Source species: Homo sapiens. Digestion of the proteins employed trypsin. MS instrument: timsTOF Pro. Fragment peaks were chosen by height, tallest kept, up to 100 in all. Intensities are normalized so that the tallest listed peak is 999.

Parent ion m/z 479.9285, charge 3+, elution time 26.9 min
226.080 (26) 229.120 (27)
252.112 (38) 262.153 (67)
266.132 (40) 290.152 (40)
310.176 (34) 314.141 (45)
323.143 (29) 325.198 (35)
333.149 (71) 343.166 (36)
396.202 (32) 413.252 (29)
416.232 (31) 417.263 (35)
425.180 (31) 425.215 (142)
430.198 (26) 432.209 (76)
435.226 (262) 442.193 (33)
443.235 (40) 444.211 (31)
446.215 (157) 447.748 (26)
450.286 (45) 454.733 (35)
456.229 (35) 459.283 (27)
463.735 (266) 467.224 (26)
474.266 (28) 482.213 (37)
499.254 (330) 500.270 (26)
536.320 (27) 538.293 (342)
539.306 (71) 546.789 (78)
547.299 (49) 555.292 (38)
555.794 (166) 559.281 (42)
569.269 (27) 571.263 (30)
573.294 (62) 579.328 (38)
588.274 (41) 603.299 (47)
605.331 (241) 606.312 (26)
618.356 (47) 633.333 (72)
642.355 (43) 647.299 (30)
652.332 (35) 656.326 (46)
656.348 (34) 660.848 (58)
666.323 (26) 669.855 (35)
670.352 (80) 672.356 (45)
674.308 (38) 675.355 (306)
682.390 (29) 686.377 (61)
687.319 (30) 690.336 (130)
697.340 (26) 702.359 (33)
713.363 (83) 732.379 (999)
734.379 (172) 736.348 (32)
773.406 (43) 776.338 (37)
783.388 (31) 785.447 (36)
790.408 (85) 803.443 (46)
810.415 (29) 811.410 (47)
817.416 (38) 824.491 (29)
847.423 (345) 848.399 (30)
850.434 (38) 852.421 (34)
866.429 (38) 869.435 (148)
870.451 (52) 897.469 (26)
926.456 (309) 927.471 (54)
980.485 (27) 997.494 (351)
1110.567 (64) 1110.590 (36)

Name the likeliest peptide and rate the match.
VEVLAGHGHLYSR
Estimated confidence: secure, 99%

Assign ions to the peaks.
ion	m/z
y(2) +SR	262.153
y(3) +Y	425.215
y(4) +L	538.293
y(5) +H	675.355
y(6) +G	732.379
y(7) +H	869.435
y(7)++	435.226
y(8) +G	926.456
y(8)++	463.735
y(9) +A	997.494
y(9)++	499.254
y(10) +L	1110.590
y(10)++	555.794
y(11)++ +V	605.331
y(12)++ +E	669.855
b(2) +VE	229.120
y(7)-NH3	852.421
y(8)-H2O++	454.733
y(9)-NH3	980.485
y(10)-H2O++	546.789
y(12)-H2O++	660.848
b(3)-H2O	310.176
int. GHG	252.112